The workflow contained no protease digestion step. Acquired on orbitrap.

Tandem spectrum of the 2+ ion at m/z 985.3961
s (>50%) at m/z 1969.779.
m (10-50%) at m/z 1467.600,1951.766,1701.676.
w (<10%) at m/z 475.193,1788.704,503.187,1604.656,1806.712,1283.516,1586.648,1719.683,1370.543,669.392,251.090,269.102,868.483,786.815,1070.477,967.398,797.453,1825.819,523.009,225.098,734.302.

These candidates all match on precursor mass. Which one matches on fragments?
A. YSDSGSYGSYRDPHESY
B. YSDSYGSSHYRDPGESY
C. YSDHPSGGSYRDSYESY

Which one? C, YSDHPSGGSYRDSYESY. Matching b and y ions: 6 for A, 6 for B and 11 for C.

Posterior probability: 0.99
Peak labels: 1283.516 y11; 1370.543 y12; 1467.600 y13; 734.302 y13++; 1604.656 y14; 1719.683 y15; 1806.712 y16; 503.187 b4; 786.815 b14++; 1701.676 b15; 1788.704 b16; 1586.648 y14-H2O; 475.193 a4; 1969.779 prec